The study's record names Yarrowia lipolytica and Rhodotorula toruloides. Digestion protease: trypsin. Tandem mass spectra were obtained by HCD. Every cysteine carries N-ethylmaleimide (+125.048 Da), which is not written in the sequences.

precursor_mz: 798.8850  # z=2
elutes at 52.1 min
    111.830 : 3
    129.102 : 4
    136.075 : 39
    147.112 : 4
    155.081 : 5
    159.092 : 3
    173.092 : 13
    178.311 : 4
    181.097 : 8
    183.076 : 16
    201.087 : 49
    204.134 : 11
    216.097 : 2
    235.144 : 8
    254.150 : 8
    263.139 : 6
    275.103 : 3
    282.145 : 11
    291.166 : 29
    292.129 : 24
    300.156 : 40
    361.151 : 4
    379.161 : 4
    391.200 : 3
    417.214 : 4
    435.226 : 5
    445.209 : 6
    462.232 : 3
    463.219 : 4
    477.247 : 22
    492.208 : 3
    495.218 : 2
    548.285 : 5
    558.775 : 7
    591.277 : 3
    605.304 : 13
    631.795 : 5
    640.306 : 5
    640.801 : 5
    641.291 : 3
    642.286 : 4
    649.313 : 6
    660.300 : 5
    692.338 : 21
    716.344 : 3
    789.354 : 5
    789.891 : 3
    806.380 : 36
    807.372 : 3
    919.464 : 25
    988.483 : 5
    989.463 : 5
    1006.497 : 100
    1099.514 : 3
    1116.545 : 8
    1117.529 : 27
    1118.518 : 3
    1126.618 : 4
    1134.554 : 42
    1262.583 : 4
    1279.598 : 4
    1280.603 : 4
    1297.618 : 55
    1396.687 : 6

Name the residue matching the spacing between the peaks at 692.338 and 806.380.
The spacing comes out at 114.042. That corresponds to asparagine (N), residue mass 114.043.

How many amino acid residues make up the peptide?
15 residues in total.

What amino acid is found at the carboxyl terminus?
Lysine [K].

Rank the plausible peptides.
{"EAVYQSLNSGAWSGK": "99%"}

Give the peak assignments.
129.102 y1-H2O, 136.075 immonium Y, 147.112 y1, 159.092 immonium W, 173.092 a2, 183.076 b2-H2O, 201.087 b2, 204.134 y2, 216.097 int(QS), 235.144 int(VY-CO), 263.139 int(VY), 282.145 b3-H2O, 291.166 y3, 292.129 int(YQ), 300.156 b3, 361.151 int(YQS-H2O), 379.161 int(YQS), 391.200 int(VYQ), 435.226 a4, 445.209 b4-H2O, 462.232 int(AVYQ), 463.219 b4, 477.247 y4, 548.285 y5, 558.775 y11-H2O++, 591.277 b5, 605.304 y6, 640.306 y12-H2O++, 640.801 y12-NH3++, 649.313 y12++, 660.300 b6-H2O, 692.338 y7, 789.354 y8-NH3, 806.380 y8, 919.464 y9, 988.483 y10-H2O, 989.463 y10-NH3, 1006.497 y10, 1116.545 y11-H2O, 1117.529 y11-NH3, 1134.554 y11, 1279.598 y12-H2O, 1280.603 y12-H2O M+1, 1297.618 y12, 1396.687 y13

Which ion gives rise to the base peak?
The signal at m/z 1006.497 corresponds to y10, namely the last 10 residues (SLNSGAWSGK), charge 1+.

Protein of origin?
Uncharacterized protein (AAT19DRAFT_10948, A0A2S9ZYJ2, Rhodotorula toruloides), residues 198 to 212; number of other genes with the same peptide: 1.

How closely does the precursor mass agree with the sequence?
The theoretical value, m/z 798.8863, yields a relative error of -1.6 ppm.